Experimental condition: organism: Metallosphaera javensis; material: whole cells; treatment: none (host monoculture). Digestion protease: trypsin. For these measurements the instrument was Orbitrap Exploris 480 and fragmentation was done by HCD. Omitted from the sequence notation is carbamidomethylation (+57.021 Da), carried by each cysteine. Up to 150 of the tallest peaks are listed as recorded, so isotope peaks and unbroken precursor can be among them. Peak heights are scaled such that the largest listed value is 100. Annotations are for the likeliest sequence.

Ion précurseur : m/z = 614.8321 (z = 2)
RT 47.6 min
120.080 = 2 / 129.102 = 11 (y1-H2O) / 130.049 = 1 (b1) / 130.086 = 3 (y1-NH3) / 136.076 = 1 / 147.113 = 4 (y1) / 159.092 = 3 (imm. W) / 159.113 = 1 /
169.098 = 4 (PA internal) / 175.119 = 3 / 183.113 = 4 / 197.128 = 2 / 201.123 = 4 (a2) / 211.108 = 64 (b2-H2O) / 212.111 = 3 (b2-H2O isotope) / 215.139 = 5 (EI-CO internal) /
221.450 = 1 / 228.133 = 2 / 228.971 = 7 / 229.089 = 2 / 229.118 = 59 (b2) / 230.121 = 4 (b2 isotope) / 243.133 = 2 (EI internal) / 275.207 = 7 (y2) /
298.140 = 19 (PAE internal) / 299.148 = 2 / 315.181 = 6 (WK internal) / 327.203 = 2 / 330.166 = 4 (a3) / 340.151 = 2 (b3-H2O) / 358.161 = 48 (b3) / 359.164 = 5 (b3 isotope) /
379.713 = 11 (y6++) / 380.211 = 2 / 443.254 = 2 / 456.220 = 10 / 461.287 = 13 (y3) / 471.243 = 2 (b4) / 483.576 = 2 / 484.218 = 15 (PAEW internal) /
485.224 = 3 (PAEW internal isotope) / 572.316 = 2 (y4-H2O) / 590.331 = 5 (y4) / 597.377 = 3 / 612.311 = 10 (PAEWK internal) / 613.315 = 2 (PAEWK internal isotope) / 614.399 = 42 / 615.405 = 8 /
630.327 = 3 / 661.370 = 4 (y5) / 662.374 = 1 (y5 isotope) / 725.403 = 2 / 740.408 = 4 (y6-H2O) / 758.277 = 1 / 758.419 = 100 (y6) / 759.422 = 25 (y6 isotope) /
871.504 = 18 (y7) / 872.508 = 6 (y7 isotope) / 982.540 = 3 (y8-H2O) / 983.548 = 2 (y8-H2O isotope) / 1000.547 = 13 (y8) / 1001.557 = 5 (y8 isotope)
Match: [Acetyl]-SVEIPAEWKK
Estimated confidence: high
Molecular formula: C57H89N13O17
Monoisotopic mass: 1227.6499 Da
Error: -0.2 ppm
Explained intensity: 83%
Bond coverage: 9 of 9
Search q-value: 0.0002
Precursor neutral mass: 1227.650 Da